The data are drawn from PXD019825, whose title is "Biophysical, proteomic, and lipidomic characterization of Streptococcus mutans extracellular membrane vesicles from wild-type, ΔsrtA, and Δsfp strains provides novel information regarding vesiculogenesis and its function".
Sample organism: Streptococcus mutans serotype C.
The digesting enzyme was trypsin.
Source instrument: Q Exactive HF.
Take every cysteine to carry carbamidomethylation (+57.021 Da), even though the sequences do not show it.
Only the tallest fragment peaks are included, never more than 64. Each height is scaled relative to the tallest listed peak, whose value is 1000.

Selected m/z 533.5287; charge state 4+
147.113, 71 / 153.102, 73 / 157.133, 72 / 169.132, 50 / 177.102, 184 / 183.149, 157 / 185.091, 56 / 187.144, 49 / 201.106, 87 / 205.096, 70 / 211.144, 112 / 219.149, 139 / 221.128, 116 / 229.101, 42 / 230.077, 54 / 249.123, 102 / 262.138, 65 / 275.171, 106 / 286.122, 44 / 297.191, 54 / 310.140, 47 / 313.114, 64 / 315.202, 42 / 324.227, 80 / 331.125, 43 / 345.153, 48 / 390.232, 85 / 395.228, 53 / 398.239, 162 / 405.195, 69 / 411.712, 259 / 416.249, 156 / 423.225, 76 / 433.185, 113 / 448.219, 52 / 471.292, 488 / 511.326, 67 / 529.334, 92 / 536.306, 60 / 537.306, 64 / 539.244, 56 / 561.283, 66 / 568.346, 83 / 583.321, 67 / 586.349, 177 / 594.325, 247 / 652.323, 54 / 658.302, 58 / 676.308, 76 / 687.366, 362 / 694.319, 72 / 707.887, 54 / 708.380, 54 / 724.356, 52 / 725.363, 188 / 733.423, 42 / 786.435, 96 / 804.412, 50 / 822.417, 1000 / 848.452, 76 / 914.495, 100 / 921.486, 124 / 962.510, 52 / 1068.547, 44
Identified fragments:
147.113: y1
177.102: int(GF-CO)
201.106: int(PM-CO)
205.096: int(GF)
221.128: int(TF-CO)
229.101: int(PM)
230.077: int(DN)
249.123: int(TF)
262.138: y2
286.122: int(PMG)
297.191: b3-H2O
313.114: int(DNT-H2O)
315.202: b3
331.125: int(DNT)
390.232: y3
398.239: b4-H2O
411.712: y7++
416.249: b4
448.219: int(GFKD)
511.326: b5-H2O
529.334: b5
537.306: y4
561.283: int(PMGFK)
568.346: b6-H2O
586.349: b6
594.325: y5
676.308: int(PMGFKD)
725.363: y6
733.423: b7
804.412: y7-H2O
822.417: y7
848.452: b8
921.486: y8
1068.547: y9
Candidate: KSVTIGFDNTFVPMGFKDK [99%]
Mods: none | Formula: C98H151N23O28S | Calculated mass: 2130.0820 Da | Mass error: +1.7 ppm | Share of listed intensity explained: 59% | Bond coverage: 15 of 18 | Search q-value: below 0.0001 | Protein: Amino acid ABC transporter substrate-binding protein (IGS65_002410, A0AAX1K3R8) | Position in protein: 40-58
Looks chimeric with: ETPIIMGAVTDPVGAK [z=3] - y3 275.171, y5 471.292, y7 687.366, y8 786.435, y10 914.495